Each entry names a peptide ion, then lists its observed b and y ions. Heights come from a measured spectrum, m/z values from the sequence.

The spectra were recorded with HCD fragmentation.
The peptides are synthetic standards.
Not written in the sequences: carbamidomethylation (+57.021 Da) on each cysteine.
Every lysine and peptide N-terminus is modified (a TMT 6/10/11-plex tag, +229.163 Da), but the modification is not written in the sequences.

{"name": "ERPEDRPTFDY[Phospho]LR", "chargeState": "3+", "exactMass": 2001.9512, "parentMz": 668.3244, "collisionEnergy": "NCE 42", "peaks": {"175.119": [1000, "y1"], "258.161": [90, "b2(2+)"], "288.203": [90, "y2"], "359.213": [160, "b1"], "371.208": [130, "b4(2+)"], "428.722": [310, "b5(2+)"], "496.218": [40, "y7(2+)"], "506.772": [100, "b6(2+)"], "515.314": [100, "b2"], "531.233": [480, "y3"], "574.268": [170, "y8(2+)"], "631.782": [90, "y9(2+)"], "646.260": [110, "y4"], "679.357": [30, "b9(2+)"], "736.870": [280, "b10(2+)"], "741.409": [80, "b4"], "744.830": [50, "y11(2+)"], "793.328": [130, "y5"], "856.436": [170, "b5"], "858.385": [30, "b11(2+)"], "894.376": [130, "y6"], "914.927": [30, "b12(2+)"], "991.428": [230, "y7"]}}

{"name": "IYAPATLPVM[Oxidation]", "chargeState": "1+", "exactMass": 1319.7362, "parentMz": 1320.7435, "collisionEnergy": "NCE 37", "peaks": {"166.053": [70, "y1"], "265.122": [40, "y2"], "343.254": [530, "b1"], "362.174": [180, "y3"], "475.258": [30, "y4"], "506.318": [900, "b2"], "577.355": [1000, "b3"], "674.407": [80, "b4"], "745.445": [300, "b5"], "846.492": [370, "b6"], "959.576": [110, "b7"]}}

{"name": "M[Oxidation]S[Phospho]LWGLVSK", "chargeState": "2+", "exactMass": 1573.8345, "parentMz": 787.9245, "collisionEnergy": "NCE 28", "peaks": {"376.276": [440, "y1"], "377.206": [230, "b1"], "463.308": [760, "y2"], "544.204": [220, "b2"], "562.376": [510, "y3"], "732.482": [1000, "y5"], "843.367": [340, "b4"], "900.389": [80, "b5"], "918.561": [690, "y6"], "1013.473": [120, "b6"], "1031.645": [570, "y7"], "1198.643": [90, "y8"]}}

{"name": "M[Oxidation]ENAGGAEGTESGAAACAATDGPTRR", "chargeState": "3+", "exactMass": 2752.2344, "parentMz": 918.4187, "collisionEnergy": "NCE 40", "peaks": {"175.119": [180, "y1"], "265.164": [20, "y4(2+)"], "293.675": [1000, "y5(2+)"], "331.220": [10, "y2"], "377.206": [20, "b1"], "472.749": [10, "y9(2+)"], "506.248": [10, "b2"], "552.764": [10, "y10(2+)"], "586.342": [290, "y5"], "588.283": [20, "y11(2+)"], "620.291": [20, "b3"], "623.802": [20, "y12(2+)"], "659.320": [10, "y13(2+)"], "687.831": [30, "y14(2+)"], "691.328": [30, "b4"], "731.347": [50, "y15(2+)"], "748.350": [20, "b5"], "795.868": [20, "y16(2+)"], "805.371": [60, "b6"], "874.903": [60, "y18(2+)"], "876.408": [70, "b7"], "939.424": [10, "y19(2+)"], "1003.453": [10, "y21(2+)"], "1005.451": [40, "b8"], "1031.964": [30, "y22(2+)"], "1062.472": [30, "b9"], "1067.483": [20, "y23(2+)"], "1104.521": [10, "y10"], "1124.504": [30, "y24(2+)"], "1163.520": [10, "b10"], "1175.559": [10, "y11"], "1189.025": [30, "y25(2+)"]}}

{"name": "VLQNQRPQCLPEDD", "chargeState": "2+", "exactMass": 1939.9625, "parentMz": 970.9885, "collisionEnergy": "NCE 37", "peaks": {"134.045": [50, "y1"], "249.072": [30, "y2"], "329.239": [1000, "b1"], "378.114": [40, "y3"], "442.323": [470, "b2"], "475.167": [700, "y4"], "533.322": [30, "b7(2+)"], "570.381": [360, "b3"], "588.251": [80, "y5"], "597.351": [140, "b8(2+)"], "677.367": [610, "b9(2+)"], "684.424": [200, "b4"], "733.909": [390, "b10(2+)"], "782.435": [70, "b11(2+)"], "812.483": [210, "b5"], "846.956": [240, "b12(2+)"], "904.470": [770, "b13(2+)"], "968.584": [150, "b6"], "973.393": [110, "y8"], "1065.637": [20, "b7"], "1129.494": [90, "y9"], "1193.695": [50, "b8"], "1257.553": [50, "y10"], "1353.726": [50, "b9"], "1371.596": [150, "y11"], "1466.810": [90, "b10"], "1499.654": [110, "y12"], "1612.738": [310, "y13"]}}

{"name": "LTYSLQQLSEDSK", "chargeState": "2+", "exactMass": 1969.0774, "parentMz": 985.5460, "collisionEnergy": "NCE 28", "peaks": {"343.254": [358, "b1"], "376.276": [198, "y1"], "444.302": [198, "b2"], "463.308": [1000, "y2"], "578.335": [161, "y3"], "607.365": [259, "b3"], "694.397": [185, "b4"], "707.377": [161, "y4"], "794.409": [284, "y5"], "807.481": [210, "b5"], "907.493": [346, "y6"], "935.540": [321, "b6"], "1035.552": [235, "y7"], "1063.599": [271, "b7"], "1163.611": [247, "y8"], "1176.683": [210, "b8"], "1363.727": [271, "y10"], "1507.784": [395, "b11"]}}

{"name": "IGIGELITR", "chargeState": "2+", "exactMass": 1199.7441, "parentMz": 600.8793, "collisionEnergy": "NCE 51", "peaks": {"175.119": [980, "y1"], "276.167": [200, "y2"], "343.254": [400, "b1"], "389.251": [80, "y3"], "400.276": [690, "b2"], "502.335": [210, "y4"], "513.360": [370, "b3"], "570.381": [730, "b4"], "631.377": [20, "y5"], "688.399": [70, "y6"], "699.424": [1000, "b5"], "801.483": [20, "y7"], "812.508": [100, "b6"], "858.504": [100, "y8"]}}